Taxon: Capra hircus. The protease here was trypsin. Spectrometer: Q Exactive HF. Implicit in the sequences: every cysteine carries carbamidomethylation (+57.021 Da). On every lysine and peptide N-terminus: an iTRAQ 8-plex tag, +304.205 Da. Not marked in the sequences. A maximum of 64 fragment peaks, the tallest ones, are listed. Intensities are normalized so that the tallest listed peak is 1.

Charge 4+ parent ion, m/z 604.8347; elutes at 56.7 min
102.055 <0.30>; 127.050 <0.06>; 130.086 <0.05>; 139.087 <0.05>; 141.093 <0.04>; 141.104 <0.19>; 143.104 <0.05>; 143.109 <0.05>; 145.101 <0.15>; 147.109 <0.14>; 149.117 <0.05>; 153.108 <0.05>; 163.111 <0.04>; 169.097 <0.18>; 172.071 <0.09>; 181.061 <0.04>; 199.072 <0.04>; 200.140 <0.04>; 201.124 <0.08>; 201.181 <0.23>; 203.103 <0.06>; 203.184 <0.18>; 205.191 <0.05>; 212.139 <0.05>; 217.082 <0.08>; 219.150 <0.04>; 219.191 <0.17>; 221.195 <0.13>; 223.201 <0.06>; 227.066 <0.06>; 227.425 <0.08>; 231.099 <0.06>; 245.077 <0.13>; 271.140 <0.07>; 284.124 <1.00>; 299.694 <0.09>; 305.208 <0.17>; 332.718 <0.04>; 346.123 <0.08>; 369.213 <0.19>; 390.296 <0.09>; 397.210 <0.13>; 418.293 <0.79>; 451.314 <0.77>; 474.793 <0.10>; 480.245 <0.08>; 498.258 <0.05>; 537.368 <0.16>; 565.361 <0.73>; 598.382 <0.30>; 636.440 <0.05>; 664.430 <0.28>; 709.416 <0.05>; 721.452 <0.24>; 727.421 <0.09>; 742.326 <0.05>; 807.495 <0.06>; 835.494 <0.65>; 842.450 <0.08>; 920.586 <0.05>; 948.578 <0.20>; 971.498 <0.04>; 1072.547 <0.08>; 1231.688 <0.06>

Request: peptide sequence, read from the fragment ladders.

The precursor at m/z 604.8347, charge 4+, has a neutral mass of 2415.310 Da.

y ladder as read from the C-terminus, with water plus a proton (19.018) as the base:
y1 451.314: +432.296 = K(+304.21)
y2 598.382: +147.068 = F
y3 727.421: +129.039 = E
y4 842.450: +115.029 = D
y5 971.498: +129.048 = E
y6 1072.547: +101.049 = T
From the final y ion to the full peptide (MH+): 1343.77 = residues not identified by this step

Beginning at a proton (1.007), read the b ions from the N-terminus:
b1 418.293: +417.286 = L/I with the terminal +304.21
b2 565.361: +147.068 = F
b3 664.430: +99.069 = V
b4 721.452: +57.022 = G
b5 835.494: +114.042 = N
b6 948.578: +113.084 = L/I
b 1231.688: +283.110 = residues not identified by this step

The complement of y 1072.547 lies 113.09 from b 1231.688: L/I

Together the steps give LFVGNL<283.110>LTEDEFK, with each open stretch written as its mass. Read L as L or I.

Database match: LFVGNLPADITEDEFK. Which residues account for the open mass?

283.110: PAD, 283.117 by calculation
The peptide's calculated mass is 2415.315 Da.

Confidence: high, 99%
Peak assignments:
- Imm-E, 102.06
- internal-PA, 169.10
- internal-GN, 172.07
- internal-ED-CO, 217.08
- internal-ED-H2O, 227.07
- internal-ED, 245.08
- internal-VGN, 271.14
- internal-PAD, 284.12
- y2^2+, 299.69
- whole tag, 305.21
- internal-TED, 346.12
- a1, 390.30
- b1, 418.29
- y1, 451.31
- a2, 537.37
- b2, 565.36
- y2, 598.38
- a3, 636.44
- b3, 664.43
- y3-H2O, 709.42
- b4, 721.45
- y3, 727.42
- a5, 807.50
- b5, 835.49
- y4, 842.45
- a6, 920.59
- b6, 948.58
- y5, 971.50
- y6, 1072.55
- b9, 1231.69